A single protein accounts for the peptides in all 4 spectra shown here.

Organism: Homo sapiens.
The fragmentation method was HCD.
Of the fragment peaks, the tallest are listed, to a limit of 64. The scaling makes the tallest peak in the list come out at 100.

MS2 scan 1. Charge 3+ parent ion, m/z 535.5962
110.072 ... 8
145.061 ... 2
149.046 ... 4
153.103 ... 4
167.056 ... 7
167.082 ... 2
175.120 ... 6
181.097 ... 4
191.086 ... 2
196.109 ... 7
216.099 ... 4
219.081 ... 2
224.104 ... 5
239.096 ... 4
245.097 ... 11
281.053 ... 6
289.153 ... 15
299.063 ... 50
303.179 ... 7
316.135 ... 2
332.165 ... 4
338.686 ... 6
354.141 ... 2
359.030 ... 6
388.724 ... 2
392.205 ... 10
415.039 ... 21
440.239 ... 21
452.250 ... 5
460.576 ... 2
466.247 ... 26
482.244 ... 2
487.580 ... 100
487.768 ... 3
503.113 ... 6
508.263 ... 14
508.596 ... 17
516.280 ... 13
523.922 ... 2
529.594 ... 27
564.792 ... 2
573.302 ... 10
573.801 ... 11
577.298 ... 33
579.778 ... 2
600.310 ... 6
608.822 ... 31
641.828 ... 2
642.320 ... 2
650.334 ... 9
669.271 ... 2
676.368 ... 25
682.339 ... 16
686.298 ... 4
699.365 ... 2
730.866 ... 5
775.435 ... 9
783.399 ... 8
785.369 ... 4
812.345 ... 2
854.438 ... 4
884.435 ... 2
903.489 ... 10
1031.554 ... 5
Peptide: GSPM[+15.9949]ANGAGAVVHHQR
Estimated probability: 0.99
Alternative assignments: n/a
Peaks accounted for: 175.12 y1, 303.18 y2, 440.24 y3, 577.30 y4, 289.15 y4++, 676.37 y5, 338.69 y5++, 775.44 y6, 903.49 y8, 452.25 y8++, 487.77 y9++, 1031.55 y10, 516.28 y10++, 573.30 y11++, 608.82 y12++, 682.34 y13++, 730.87 y14++, 487.58 y14+++, 145.06 b2, 564.79 y11-NH3++, 600.31 y12-NH3++, 224.10 b3-H2O, 812.35 b10-H2O, 529.59 precursor-H2O+++, 191.09 internal M[+15.9949]A-CO, 219.08 internal M[+15.9949]A, 245.10 internal PM[+15.9949], 316.14 internal PM[+15.9949]A, 110.07 imm(H), 573.80 y11++ 13C

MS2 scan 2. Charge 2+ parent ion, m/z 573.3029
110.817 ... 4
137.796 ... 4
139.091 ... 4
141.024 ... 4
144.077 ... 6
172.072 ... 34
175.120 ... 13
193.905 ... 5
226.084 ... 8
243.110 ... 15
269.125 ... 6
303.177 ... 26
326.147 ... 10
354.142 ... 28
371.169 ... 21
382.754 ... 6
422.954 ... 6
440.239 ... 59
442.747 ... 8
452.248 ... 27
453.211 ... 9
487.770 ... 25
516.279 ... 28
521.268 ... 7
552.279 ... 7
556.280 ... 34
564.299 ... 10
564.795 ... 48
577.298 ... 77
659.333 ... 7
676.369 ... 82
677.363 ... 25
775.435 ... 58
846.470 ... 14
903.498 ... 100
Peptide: NGAGAVVHHQR
Estimated probability: 0.99
Alternative assignments: n/a
Peaks accounted for: 175.12 y1, 303.18 y2, 440.24 y3, 577.30 y4, 676.37 y5, 775.44 y6, 846.47 y7, 903.50 y8, 452.25 y8++, 487.77 y9++, 516.28 y10++, 172.07 b2, 243.11 b3, 371.17 b5, 659.33 y5-NH3, 226.08 b3-NH3, 354.14 b5-NH3, 453.21 b6-NH3, 552.28 b7-NH3, 144.08 a2, 564.30 precursor-H2O++, 564.80 precursor-NH3++

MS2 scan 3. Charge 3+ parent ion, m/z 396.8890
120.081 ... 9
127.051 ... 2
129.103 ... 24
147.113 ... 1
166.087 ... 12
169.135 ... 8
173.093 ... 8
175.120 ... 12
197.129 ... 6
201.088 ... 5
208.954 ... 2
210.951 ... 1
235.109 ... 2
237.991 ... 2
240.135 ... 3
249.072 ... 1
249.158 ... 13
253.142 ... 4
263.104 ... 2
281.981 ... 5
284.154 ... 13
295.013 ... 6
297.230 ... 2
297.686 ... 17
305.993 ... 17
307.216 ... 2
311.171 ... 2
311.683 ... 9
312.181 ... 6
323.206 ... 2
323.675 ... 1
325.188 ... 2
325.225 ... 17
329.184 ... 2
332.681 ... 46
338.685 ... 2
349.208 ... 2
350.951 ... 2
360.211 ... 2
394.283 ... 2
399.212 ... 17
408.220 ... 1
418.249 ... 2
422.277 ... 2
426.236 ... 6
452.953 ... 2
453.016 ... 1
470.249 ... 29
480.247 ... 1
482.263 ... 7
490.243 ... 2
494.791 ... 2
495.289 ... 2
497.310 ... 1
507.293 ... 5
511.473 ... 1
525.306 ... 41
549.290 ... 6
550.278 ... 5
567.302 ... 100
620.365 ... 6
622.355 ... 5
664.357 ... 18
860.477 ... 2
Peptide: AEKPVPPASHR
Estimated probability: 0.99
Alternative assignments: n/a
Peaks accounted for: 175.12 y1, 312.18 y2, 399.21 y3, 470.25 y4, 567.30 y5, 284.15 y5++, 664.36 y6, 332.68 y6++, 860.48 y8, 494.79 y9++, 201.09 b2, 329.18 b3, 426.24 b4, 525.31 b5, 622.36 b6, 311.68 b6++, 360.21 b7++, 549.29 y5-H2O, 550.28 y5-NH3, 323.68 y6-H2O++, 311.17 b3-H2O, 507.29 b5-H2O, 173.09 a2, 497.31 a5, 169.14 internal PV-CO, 197.13 internal PV, 325.23 internal KPV, 422.28 internal KPVP, 490.24 internal PPASH

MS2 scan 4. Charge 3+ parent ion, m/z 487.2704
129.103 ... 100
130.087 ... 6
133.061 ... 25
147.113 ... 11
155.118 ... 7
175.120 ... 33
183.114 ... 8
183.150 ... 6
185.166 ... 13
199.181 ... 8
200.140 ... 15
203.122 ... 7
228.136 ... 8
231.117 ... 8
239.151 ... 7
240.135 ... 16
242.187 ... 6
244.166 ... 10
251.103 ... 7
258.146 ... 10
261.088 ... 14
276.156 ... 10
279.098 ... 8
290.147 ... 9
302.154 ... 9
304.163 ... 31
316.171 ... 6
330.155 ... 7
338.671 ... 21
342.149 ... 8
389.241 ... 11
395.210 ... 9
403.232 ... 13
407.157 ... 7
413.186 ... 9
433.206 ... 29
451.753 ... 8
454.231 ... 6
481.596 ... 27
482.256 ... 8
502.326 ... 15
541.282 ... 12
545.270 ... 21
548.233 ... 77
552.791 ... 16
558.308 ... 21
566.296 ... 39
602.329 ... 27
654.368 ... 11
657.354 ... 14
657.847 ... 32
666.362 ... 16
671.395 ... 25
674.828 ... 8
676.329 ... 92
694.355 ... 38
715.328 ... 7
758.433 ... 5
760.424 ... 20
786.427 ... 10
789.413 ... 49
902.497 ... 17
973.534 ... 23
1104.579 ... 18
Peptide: KQVMALLKDEER
Estimated probability: 0.99
Alternative assignments: n/a
Peaks accounted for: 175.12 y1, 304.16 y2, 433.21 y3, 548.23 y4, 676.33 y5, 338.67 y5++, 789.41 y6, 395.21 y6++, 902.50 y7, 451.75 y7++, 973.53 y8, 1104.58 y9, 552.79 y9++, 602.33 y10++, 666.36 y11++, 558.31 b5, 671.40 b6, 330.16 y5-NH3++, 657.35 y11-H2O++, 657.85 y11-NH3++, 239.15 b2-H2O, 240.14 b2-NH3, 541.28 b5-NH3, 654.37 b6-NH3, 481.60 precursor-NH3+++, 200.14 internal QV-CO, 203.12 internal VM-CO, 228.14 internal QV, 231.12 internal VM, 242.19 internal LK, 302.15 internal VMA, 316.17 internal MAL

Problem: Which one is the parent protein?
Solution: Epsin-3 (EPN3, Q9H201).

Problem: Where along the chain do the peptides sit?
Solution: KQVMALLKDEER (128-139), AEKPVPPASHR (225-235), GSPMANGAGAVVHHQR (263-278), NGAGAVVHHQR (268-278).

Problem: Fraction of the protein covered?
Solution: 39 of 632 amino acid residues (6%).